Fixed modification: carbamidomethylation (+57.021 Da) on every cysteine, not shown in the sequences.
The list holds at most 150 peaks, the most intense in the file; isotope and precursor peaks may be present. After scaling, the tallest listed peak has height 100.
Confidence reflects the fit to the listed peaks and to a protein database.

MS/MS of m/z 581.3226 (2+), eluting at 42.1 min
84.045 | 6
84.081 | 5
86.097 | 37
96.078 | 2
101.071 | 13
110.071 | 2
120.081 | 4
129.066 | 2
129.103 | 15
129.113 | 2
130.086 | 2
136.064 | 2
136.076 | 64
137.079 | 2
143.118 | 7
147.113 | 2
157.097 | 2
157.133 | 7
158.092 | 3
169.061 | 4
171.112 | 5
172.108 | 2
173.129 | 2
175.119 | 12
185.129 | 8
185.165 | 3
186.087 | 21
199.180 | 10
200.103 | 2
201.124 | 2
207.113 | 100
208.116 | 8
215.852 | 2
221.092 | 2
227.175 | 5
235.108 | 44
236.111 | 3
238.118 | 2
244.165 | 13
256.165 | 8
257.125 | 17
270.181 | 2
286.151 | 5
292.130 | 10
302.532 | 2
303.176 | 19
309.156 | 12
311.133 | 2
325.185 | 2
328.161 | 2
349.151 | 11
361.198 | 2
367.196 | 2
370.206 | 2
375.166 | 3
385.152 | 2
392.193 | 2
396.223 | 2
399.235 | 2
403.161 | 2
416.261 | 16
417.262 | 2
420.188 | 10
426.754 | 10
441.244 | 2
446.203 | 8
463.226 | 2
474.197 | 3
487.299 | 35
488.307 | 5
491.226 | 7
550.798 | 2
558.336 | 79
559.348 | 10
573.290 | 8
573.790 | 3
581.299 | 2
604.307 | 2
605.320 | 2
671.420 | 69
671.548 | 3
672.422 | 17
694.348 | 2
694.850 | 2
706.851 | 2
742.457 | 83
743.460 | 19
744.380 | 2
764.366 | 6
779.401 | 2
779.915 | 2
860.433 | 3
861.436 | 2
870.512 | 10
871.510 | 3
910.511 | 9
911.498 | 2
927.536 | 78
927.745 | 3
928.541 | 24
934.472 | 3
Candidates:
1. AYGQALAALGAR (near certain)
Modified residues: none
Chemical formula: C51H84N16O15
Theoretical neutral mass: 1160.6302 Da
Precursor mass error: +0.4 ppm
Matched intensity: 82%
Bond coverage: 9 of 11
Organism: Frankia alni
Neutral mass: 1160.631 Da
Marked peaks: 84.045: Q-NH3 immonium; 86.097: L/I immonium; 101.071: Q immonium; 129.066: int(GA); 129.113: R immonium; 136.076: Y immonium; 137.079: Y immonium isotope; 143.118: int(LG-CO); 157.133: int(AL-CO); 158.092: y1-NH3; 171.112: int(LG); 172.108: int(QA-CO); 175.119: y1; 185.129: int(AL); 186.087: int(GQ); 200.103: int(QA); 207.113: a2; 208.116: a2 isotope; 221.092: int(YG); 235.108: b2; 236.111: b2 isotope; 256.165: int(ALA); 257.125: int(GQA); 286.151: y3-NH3; 292.130: b3; 303.176: y3; 349.151: int(YGQ); 370.206: int(GQAL); 392.193: a4; 399.235: y4-NH3; 403.161: b4-NH3; 416.261: y4; 417.262: y4 isotope; 420.188: b4; 474.197: b5-NH3; 487.299: y5; 488.307: y5 isotope; 491.226: b5; 558.336: y6; 604.307: b6; 671.420: y7; 672.422: y7 isotope; 742.457: y8; 743.460: y8 isotope; 870.512: y9; 871.510: y9 isotope; 910.511: y10-NH3; 927.536: y10; 928.541: y10 isotope

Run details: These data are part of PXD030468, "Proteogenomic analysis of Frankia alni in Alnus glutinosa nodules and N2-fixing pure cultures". This sample is of Frankia alni origin. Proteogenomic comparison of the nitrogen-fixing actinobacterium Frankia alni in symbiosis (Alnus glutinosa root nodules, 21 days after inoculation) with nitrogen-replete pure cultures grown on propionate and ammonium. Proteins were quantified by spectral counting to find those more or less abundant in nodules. Digestion enzyme: trypsin. MS used: Q Exactive HF.